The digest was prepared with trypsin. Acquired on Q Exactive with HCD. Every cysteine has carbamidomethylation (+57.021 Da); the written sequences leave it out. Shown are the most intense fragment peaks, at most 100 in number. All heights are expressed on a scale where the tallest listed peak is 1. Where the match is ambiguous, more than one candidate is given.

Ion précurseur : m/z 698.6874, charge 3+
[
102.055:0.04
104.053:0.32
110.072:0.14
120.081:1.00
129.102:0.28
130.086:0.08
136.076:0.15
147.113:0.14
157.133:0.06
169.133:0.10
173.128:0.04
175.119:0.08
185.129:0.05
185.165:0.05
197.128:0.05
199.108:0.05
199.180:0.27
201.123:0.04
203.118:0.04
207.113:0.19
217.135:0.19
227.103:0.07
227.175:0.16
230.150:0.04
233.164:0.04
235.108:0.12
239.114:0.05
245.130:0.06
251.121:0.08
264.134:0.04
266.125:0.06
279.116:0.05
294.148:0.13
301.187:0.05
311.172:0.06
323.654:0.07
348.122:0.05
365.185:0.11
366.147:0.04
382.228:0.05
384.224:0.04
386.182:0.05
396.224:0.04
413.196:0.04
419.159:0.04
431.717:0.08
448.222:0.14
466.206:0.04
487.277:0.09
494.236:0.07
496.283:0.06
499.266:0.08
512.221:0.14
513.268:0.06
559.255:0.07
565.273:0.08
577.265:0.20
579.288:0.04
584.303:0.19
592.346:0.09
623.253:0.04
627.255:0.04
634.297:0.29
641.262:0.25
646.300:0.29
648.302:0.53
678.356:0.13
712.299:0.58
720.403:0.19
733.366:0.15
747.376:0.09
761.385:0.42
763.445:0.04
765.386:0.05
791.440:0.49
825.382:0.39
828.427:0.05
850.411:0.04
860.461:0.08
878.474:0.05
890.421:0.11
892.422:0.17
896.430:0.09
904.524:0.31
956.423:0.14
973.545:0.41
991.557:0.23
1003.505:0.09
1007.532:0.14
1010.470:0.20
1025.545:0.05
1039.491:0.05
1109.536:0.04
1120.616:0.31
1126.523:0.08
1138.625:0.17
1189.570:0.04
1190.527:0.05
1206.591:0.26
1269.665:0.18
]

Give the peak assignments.
147.113: y1 +K
294.148: y2 +M(ox)
365.185: y3 +A
512.221: y4 +M(ox)
641.262: y5 +E
712.299: y6 +A
825.382: y7 +L
413.196: y7(2+)
956.423: y8 +M
1190.527: y10 +SF
227.175: b2 +LL
592.346: b5 +VEH
720.403: b6 +Q
791.440: b7 +A
396.224: b7(2+)
904.524: b8 +I
991.557: b9 +S
496.283: b9(2+)
1138.625: b10 +F
1269.665: b11 +M
129.102: y1-H2O
130.086: y1-NH3
230.150: y2-CH4SO
301.187: y3-CH4SO
448.222: y4-CH4SO
577.265: y5-CH4SO
623.253: y5-H2O
648.302: y6-CH4SO
761.385: y7-CH4SO
892.422: y8-CH4SO
1039.491: y9-CH4SO
1126.523: y10-CH4SO
973.545: b9-H2O
487.277: b9-H2O(2+)
1120.616: b10-H2O
199.180: a2
763.445: a7
157.133: internal AI-CO
173.128: internal IS-CO
185.129: internal AI
201.123: internal IS
207.113: internal SF-CO
217.135: internal ML-CO
235.108: internal SF
245.130: internal ML
251.121: internal FM-CO
266.125: internal HQ
279.116: internal FM
348.122: internal AEM(ox)
366.147: internal SFM
419.159: internal AEM(ox)A
466.206: internal EHQA
494.236: internal VEHQ
102.055: imm. E
104.053: imm. M
110.072: imm. H
120.081: imm. F

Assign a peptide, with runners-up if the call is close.
LLVEHQAISFMLAEM(ox)AM(ox)K (0.99)
Apparently also in the isolation window: THFLM(ox)PFPVNYVGECIR (3+, m/z 699.34): y1 175.119, b2 239.114, b3 386.182, b4 499.266, y5 634.297, b5 646.300, y6 733.366, b7 890.421, y7 896.430, y8 1010.470, y9 1109.536, y10 1206.591